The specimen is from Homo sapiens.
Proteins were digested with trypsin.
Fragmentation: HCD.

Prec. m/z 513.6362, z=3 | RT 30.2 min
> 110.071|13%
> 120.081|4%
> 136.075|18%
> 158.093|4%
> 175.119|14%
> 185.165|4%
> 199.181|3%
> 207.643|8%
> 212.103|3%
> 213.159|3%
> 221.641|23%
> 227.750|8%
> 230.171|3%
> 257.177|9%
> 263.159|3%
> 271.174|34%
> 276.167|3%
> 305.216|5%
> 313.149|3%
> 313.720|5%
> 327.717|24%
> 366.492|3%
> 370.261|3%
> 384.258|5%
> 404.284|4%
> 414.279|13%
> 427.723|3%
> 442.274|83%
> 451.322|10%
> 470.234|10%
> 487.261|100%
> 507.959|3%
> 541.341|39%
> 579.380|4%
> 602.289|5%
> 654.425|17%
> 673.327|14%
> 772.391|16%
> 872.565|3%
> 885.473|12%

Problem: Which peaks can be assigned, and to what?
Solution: y1 +R = 175.119 | y2 +T = 276.167 | y4 +PN = 487.261 | y5 +D = 602.289 | y6 +A = 673.327 | y7 +V = 772.391 | y8 +I = 885.473 | b1 +[TMTpro]-H = 442.274 | b1^2 = 221.641 | b2 +V = 541.341 | b2^2 = 271.174 | b3 +L = 654.425 | b3^2 = 327.717 | b4^2 +I = 384.258 | y1-NH3 = 158.093 | y4-NH3 = 470.234 | a1 = 414.279 | prec-NH3^3 = 507.959 | int VL-CO = 185.165 | int PN = 212.103 | int VL = 213.159 | int PNT = 313.149 | imm H = 110.071 | intact tag = 305.216

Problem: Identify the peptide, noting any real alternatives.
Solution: [TMTpro]-HVLIVADPNTR
Est. probability: 0.99

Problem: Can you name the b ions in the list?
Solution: b1, b2, b3 and b4.